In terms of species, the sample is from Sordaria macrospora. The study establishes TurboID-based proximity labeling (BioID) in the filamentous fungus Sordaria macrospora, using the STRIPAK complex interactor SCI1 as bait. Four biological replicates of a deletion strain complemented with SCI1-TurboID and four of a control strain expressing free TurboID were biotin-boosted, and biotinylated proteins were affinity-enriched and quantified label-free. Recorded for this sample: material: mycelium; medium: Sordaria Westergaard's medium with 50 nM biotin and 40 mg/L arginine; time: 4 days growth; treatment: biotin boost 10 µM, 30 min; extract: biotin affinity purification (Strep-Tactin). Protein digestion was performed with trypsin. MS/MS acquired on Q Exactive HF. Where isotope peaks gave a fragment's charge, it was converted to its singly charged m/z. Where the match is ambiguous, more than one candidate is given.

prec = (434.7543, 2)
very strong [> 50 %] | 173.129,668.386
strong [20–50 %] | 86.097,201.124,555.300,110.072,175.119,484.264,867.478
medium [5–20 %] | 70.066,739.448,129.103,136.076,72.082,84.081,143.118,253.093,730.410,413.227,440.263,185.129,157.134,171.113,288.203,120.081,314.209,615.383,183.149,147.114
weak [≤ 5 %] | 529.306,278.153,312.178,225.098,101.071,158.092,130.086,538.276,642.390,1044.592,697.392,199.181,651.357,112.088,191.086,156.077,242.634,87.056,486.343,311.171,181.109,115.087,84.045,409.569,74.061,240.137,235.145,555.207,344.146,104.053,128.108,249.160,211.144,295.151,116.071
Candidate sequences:
  SILAATHR | high, 99%
Modifications: none
Formula: C37H65N13O11
Calculated monoisotopic mass: 867.4926 Da
Explained intensity: 65%
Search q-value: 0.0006
Assignments:
- imm. T, 74.061
- imm. L/I, 86.097
- imm. H, 110.072
- imm. R-NH3, 112.088
- internal-LA-CO, 157.134
- y1-NH3, 158.092
- a2, 173.129
- y1, 175.119
- internal-LA, 185.129
- b2, 201.124
- y4(2+), 242.634
- y5(2+), 278.153
- y2-NH3, 295.151
- y2, 312.178
- b3, 314.209
- y3, 413.227
- y4, 484.264
- y5-NH3, 538.276
- y5, 555.300
- y6-NH3, 651.357
- y6, 668.386